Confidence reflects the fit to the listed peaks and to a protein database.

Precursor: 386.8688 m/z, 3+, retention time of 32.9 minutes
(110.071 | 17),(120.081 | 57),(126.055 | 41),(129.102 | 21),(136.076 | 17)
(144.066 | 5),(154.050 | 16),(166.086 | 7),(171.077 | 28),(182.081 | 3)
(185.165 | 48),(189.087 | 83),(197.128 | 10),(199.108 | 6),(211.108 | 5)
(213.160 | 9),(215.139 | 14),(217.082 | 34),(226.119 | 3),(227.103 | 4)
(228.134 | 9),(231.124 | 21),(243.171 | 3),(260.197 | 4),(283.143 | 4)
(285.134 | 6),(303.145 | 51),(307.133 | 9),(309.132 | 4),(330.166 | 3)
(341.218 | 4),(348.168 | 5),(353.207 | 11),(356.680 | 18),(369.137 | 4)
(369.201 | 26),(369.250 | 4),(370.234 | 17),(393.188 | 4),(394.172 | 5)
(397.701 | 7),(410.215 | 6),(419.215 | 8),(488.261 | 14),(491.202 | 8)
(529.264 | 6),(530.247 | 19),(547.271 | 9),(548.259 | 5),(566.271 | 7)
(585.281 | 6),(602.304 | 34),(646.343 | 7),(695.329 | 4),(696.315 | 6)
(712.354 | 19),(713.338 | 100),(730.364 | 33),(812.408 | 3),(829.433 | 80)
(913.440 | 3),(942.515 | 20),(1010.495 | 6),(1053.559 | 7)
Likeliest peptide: SEIVQNGKHF - 0.99
Modifications: none; Theoretical neutral mass: 1157.5829 Da; Precursor mass error: +1.4 ppm; Observed mass: 1157.585 Da; Stretches of unproven order: S1-E2, G7-K8
Ion assignments:
y6-NH3	713.338
a2	189.087
y7	829.433
immonium F	120.081
y2	303.145
int IV-CO	185.165
y5	602.304
b2	217.082
y6	730.364
y8	942.515
immonium H	110.071
y4	488.261
int IV	213.160
int VQ	228.134
y1	166.086
y5-NH3	585.281
y2-H2O	285.134
int IVQ	341.218
y7-NH3	812.408
b3	330.166

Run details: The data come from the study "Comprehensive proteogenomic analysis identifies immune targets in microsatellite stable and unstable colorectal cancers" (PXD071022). This sample is of Homo sapiens origin. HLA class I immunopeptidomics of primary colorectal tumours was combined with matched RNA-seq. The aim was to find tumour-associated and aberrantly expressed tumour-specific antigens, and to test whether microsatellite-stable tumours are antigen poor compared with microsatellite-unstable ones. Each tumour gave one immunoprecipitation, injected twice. Sample conditions: material: primary tumor tissue (sigmoid colon); clinical group: colon adenocarcinoma; extract: HLA class I peptides (W6/32 immunoprecipitation). The peptides under study were measured in the absence of a protease digestion step. The mass spectrometer used for acquisition was Orbitrap Ascend.